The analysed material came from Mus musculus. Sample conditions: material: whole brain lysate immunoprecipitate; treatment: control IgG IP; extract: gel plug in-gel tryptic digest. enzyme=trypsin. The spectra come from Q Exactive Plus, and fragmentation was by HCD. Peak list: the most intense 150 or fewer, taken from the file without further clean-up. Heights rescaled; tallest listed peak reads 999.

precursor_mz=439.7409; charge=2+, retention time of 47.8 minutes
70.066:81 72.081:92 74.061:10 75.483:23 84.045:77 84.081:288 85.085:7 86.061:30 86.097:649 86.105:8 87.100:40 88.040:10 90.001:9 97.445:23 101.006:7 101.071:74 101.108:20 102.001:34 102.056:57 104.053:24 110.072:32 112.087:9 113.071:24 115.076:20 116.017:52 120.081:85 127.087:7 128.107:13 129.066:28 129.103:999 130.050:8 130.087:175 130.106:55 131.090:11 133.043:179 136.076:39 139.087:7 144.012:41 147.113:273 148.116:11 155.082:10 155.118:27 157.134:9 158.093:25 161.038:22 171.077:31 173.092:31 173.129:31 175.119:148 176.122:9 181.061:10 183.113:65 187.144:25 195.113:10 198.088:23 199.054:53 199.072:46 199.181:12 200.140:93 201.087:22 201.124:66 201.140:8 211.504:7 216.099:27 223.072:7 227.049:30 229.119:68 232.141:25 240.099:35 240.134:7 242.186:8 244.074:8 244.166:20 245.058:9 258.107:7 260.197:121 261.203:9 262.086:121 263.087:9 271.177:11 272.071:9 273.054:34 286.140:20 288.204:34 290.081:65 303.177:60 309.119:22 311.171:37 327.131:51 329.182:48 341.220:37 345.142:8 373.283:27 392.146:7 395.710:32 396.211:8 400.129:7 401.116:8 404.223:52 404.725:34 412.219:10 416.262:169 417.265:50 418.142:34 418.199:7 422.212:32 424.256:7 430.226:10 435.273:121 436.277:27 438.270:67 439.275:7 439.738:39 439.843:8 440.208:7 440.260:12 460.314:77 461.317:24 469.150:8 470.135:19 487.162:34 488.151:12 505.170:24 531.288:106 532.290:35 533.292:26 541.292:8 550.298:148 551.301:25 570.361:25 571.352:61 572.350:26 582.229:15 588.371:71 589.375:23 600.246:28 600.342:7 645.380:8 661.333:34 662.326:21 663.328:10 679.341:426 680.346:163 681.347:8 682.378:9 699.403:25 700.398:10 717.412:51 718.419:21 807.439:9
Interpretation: AKEDFLR (99%)
PTMs: none; Error: +1.7 ppm; Share of listed intensity explained: 38%; Bond coverage: 6 of 6; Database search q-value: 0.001; Protein's organism: Mus musculus
Marked peaks: y1 +R at 175.119, y2 +L at 288.204, y3 +F at 435.273, y4 +D at 550.298, y5 +E at 679.341, y6 +K at 807.439, y6²⁺ at 404.223, b2 +AK at 200.140, b3 +E at 329.182, y1-NH3 at 158.093, y2-NH3 at 271.177, y4-H2O at 532.290, y5-H2O at 661.333, y6-NH3²⁺ at 395.710, b2-NH3 at 183.113, b3-H2O at 311.171, parent²⁺ at 439.738, EDF internal at 392.146, Imm-E-H2O at 84.045, Imm-K-NH3 at 84.081, Imm-L/I at 86.097, Imm-D at 88.040, Imm-K at 101.108, Imm-E at 102.056, Imm-R-NH3 at 112.087, Imm-F at 120.081, Imm-K-NH3+i at 85.085, Imm-L/I+i at 87.100, y1+i at 176.122, y6-NH3²⁺+i at 396.211, y6²⁺+i at 404.725, y3+i at 436.277, y4-H2O+i at 533.292, y4+i at 551.301, y5+i at 680.346, y5+2i at 681.347